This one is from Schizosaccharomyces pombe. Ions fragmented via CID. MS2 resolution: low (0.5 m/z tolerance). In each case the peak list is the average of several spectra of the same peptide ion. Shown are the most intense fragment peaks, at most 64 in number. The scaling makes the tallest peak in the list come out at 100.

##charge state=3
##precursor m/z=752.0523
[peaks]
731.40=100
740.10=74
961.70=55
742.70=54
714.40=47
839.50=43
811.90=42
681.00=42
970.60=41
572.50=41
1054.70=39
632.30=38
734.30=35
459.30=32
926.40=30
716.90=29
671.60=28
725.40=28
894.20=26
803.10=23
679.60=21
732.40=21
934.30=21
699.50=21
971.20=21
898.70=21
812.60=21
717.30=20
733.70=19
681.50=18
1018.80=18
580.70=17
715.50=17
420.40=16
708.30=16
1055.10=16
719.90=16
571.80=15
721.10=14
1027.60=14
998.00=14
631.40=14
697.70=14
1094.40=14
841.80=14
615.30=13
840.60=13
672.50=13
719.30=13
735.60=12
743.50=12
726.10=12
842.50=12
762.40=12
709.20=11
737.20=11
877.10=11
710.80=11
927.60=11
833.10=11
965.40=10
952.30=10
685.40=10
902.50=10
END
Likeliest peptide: VTNPGYVYAESM(+15.99)SPAVLAQIK
ID confidence: firm
PTMs: oxidation on M12
Formula: C101H160N24O32S
Intensity explained: 53%
Species: Schizosaccharomyces pombe
Ions assigned:
y4	459.30
y5	572.50
b6-NH3	615.30
b6	632.30
y6	671.60
y6 isotope	672.50
y13 2+	681.00
b13 2+	708.30
b7-NH3	714.40
b7-NH3 isotope	715.50
b7	731.40
b7 isotope	732.40
y7	742.70
y14 2+	762.40
y15 2+	811.90
y8	839.50
y8 isotope	840.60
b16 2+	841.80
b17 2+	898.70
y9	926.40
y9 isotope	927.60
b18 2+	934.30
b9	965.40
y18 2+	970.60
b19 2+	998.00
y19 2+	1027.60
b20 2+	1054.70
b10	1094.40